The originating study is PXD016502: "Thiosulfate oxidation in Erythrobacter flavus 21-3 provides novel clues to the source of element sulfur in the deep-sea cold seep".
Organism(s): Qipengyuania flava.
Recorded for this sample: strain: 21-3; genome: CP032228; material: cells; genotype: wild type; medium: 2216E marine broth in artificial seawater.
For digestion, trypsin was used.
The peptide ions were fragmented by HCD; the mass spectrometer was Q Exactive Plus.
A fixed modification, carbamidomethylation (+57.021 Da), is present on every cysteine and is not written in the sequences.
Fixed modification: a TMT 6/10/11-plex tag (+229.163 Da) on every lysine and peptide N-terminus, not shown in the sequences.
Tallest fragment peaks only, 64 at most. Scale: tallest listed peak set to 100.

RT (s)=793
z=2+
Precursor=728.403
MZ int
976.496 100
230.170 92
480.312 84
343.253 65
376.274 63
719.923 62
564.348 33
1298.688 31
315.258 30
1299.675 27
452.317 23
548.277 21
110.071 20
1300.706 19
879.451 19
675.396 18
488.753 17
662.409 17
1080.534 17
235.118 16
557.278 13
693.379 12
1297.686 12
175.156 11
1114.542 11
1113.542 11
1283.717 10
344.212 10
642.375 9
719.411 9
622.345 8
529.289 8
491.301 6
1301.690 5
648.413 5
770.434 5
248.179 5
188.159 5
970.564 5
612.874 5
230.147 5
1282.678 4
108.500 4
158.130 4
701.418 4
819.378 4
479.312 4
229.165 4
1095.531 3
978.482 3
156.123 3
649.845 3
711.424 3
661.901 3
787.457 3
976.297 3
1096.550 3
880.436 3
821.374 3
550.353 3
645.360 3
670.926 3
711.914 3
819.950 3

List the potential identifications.
IHPGEAMDK (99%)

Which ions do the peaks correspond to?
H immonium at 110.071, whole tag at 230.170, internal HP at 235.118, a1 at 315.258, b1 at 343.253, y1 at 376.274, a2 at 452.317, b2 at 480.312, y7++ at 488.753, y2 at 491.301, y8-H2O++ at 548.277, y8++ at 557.278, y3 at 622.345, y4 at 693.379, y6 at 879.451, y7 at 976.496, b8 at 1080.534, y8-H2O at 1095.531, y8 at 1113.542, y8 13C at 1114.542

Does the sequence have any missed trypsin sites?
No site was missed.

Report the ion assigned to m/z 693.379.
For m/z 693.379, the assignment is y4: the last 4 residues (AMDK), charge 1+.

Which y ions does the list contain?
y1, y2, y3, y4, y6, y7 and y8.

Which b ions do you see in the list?
b1, b2 and b8.